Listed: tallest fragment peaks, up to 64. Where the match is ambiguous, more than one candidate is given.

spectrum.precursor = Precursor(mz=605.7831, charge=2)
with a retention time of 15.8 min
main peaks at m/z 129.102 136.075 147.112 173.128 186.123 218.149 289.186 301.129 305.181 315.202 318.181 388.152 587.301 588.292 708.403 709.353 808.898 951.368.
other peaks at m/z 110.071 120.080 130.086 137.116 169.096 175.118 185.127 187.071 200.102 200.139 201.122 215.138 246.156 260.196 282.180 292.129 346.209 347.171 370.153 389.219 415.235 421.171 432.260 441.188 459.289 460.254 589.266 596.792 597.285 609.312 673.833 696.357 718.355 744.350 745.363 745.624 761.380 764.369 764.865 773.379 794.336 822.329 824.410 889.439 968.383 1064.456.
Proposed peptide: EAGEQGDIEPR(+10) [40%]; else EDRYEEEIK [10%]; else other [50%]
The fragments do not clearly separate these candidates.
Fragment ions, taking the likeliest candidate:
| m/z | ion |
|---|---|
| 696.357 | y6 |
| 282.180 | y2 |
| 824.410 | y7 |
| 185.127 | y1 |

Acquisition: Sampled organism(s): Homo sapiens. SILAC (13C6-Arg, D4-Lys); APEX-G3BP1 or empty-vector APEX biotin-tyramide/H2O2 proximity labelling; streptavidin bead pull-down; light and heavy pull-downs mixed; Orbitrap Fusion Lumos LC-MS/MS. Experimental condition: strain: PC-3; material: cells; extract: streptavidin pull-down of APEX-biotinylated proteins; silac mix: light empty-vector APEX control and heavy APEX-G3BP1. Proteins were proteolysed with trypsin. Fragmentation by HCD; spectra measured on Orbitrap Fusion Lumos.